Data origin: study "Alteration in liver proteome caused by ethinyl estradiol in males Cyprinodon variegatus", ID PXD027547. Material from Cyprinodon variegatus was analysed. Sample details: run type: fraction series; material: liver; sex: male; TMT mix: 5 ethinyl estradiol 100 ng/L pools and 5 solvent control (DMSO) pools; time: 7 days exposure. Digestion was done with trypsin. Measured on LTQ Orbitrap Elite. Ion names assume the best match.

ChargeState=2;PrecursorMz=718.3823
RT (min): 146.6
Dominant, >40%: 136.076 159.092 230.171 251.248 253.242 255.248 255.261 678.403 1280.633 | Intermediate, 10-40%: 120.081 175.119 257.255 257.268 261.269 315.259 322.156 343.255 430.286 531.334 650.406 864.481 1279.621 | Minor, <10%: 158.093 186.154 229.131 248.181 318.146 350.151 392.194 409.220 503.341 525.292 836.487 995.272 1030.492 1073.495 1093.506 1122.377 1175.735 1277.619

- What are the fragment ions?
  120.081 (immonium F) | 136.076 (immonium Y) | 158.093 (y(1)-NH3) | 159.092 (immonium W) | 175.119 (y(1)) | 229.131 (y(2)-NH3) | 230.171 (cleaved tag) | 315.259 (a(1)) | 343.255 (b(1)) | 392.194 (y(3)-NH3) | 409.220 (y(3)) | 430.286 (b(2)) | 503.341 (a(3)) | 531.334 (b(3)) | 650.406 (a(4)) | 678.403 (b(4)) | 836.487 (a(5)) | 864.481 (b(5)) | 1093.506 (y(8))

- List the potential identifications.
  [TMT6plex]-LSTFWYYAR
Confidence: 99%

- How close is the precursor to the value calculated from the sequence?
  Calculated m/z 718.3822 implies an error of +0.1 ppm.